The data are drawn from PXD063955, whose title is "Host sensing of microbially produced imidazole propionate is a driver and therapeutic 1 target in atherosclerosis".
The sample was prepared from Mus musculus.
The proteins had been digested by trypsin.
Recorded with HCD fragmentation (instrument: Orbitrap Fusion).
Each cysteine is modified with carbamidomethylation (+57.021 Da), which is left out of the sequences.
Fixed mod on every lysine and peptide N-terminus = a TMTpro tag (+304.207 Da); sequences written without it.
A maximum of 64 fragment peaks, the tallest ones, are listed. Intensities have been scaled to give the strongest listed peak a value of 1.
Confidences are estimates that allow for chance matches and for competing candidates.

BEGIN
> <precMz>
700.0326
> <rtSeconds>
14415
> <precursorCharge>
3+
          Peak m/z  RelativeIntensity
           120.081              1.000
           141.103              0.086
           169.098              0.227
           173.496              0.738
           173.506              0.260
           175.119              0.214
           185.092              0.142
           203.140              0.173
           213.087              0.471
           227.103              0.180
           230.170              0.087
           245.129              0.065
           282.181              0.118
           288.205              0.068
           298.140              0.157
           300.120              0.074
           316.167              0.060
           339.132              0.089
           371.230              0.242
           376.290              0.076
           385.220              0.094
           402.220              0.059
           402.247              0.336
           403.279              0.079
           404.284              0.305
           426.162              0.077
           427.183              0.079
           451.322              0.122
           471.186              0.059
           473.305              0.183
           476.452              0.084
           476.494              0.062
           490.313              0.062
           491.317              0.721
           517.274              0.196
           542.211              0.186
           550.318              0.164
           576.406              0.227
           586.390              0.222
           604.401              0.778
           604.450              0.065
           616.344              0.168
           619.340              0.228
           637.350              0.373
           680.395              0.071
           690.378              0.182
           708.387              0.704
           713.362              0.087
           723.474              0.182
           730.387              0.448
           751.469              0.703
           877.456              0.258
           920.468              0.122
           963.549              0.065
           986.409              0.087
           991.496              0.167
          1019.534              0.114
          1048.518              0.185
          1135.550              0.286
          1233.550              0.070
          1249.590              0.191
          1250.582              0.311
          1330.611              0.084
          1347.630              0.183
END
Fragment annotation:
| m/z | ion |
|---|---|
| 175.12 | y1 +R |
| 288.21 | y2 +I |
| 402.25 | y3 +N |
| 517.27 | y4 +D |
| 616.34 | y5 +V |
| 730.39 | y6 +N |
| 877.46 | y7 +F |
| 991.50 | y8 +N |
| 1048.52 | y9 +G |
| 1135.55 | y10 +S |
| 1250.58 | y11 +D |
| 1347.63 | y12 +P |
| 404.28 | b1 +V |
| 491.32 | b2 +S |
| 604.40 | b3 +I |
| 751.47 | b4 +F |
| 963.55 | b6 +PD |
| 385.22 | y3-NH3 |
| 713.36 | y6-NH3 |
| 1233.55 | y11-NH3 |
| 1330.61 | y12-NH3 |
| 473.31 | b2-H2O |
| 586.39 | b3-H2O |
| 376.29 | a1 |
| 576.41 | a3 |
| 723.47 | a4 |
| 185.09 | int PD-CO |
| 213.09 | int PD |
| 245.13 | int FP |
| 300.12 | int PDS |
| 471.19 | int PDSGN |
| 120.08 | imm(F) |
Best candidate: VSIFPDSGNFNVDNIR (firm)
Elemental formula: C87[13C]7H145N23[15N]2O29
Precursor mass error: -2.7 ppm
Explained intensity: 60%
Cleavages seen: 15 of 15
Source protein: T-complex protein 1 subunit theta (Cct8, P42932)
Protein positions: 188-203
Protein's organism: Mus musculus
Precursor neutral mass: 2097.076 Da